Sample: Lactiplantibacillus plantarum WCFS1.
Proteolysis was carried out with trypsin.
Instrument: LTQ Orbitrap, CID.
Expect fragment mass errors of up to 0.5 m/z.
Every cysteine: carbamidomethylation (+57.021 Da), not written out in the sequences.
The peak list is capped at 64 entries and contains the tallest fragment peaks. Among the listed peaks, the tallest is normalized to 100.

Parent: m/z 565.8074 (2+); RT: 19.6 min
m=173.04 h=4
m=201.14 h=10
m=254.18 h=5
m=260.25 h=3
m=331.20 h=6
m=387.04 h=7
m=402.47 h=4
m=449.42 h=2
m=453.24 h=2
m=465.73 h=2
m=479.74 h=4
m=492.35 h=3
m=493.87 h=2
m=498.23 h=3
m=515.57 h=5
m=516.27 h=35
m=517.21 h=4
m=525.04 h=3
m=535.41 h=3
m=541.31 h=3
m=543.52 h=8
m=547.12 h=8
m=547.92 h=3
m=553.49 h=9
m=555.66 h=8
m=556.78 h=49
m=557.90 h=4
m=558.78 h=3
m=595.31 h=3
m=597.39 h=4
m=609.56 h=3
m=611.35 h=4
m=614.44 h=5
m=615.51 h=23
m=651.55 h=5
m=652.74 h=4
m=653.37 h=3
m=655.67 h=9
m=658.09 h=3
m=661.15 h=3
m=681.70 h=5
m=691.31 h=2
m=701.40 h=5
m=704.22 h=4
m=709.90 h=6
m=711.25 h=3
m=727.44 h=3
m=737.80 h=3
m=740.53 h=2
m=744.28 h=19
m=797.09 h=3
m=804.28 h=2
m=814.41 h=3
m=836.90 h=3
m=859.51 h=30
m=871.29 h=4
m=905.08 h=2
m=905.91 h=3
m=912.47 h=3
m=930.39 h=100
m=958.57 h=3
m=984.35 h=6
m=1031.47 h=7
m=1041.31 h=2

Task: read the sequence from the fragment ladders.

The neutral mass of the precursor (m/z 565.8074, 2+) is 1129.600 Da.

From the C-terminus, the y series, with water plus one proton (19.018) as its origin:
y2 260.25: +241.23 = a gap, perhaps K/Q + L/I
y3 331.20: +70.95 = A
y5 516.27: +185.07 = a gap, perhaps A + N, or G + K/Q
y7 744.28: +228.01 = a gap, perhaps D + L/I, or E + V, or M + P, or N + N
y8 859.51: +115.23 = D
y9 930.39: +70.88 = A
y10 1031.47: +101.08 = T
Mass difference, last y ion to MH+: 99.14 = V

Here is the b series, read from the N-terminus and starting from a proton (1.007):
b2 201.14: +200.13 = a gap, perhaps A + E, or L/I + S, or T + V
b(n) 387.04: +185.90 = a gap, perhaps W, or A + D, or E + G, or S + V
b(n) 871.29: +484.25 = a gap of unknown composition
b(n) 984.35: +113.06 = L/I
From the final b ion to the whole peptide (MH+ minus water): 128.25 = K/Q

These steps get as far as VTAD[228.01 Da][185.07 Da]AL(K/Q), leaving the gaps open. L = Leu or Ile.

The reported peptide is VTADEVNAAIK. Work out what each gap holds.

EV accounts for the 228.01 gap (calc. 228.111).
NA accounts for the 185.07 gap (calc. 185.080).
Whole peptide: calculated 1129.598 Da, measured 1129.600.

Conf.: 0.99
Fragment assignments: 173.04 a2, 201.14 b2, 254.18 b3-H2O, 260.25 y2, 331.20 y3, 387.04 b4, 516.27 y5, 517.21 y5 M+1, 556.78 precursor-H2O^2, 615.51 y6 or b6, 711.25 b7-H2O, 727.44 y7-NH3, 744.28 y7, 859.51 y8, 871.29 b9, 912.47 y9-H2O, 930.39 y9, 984.35 b10, 1031.47 y10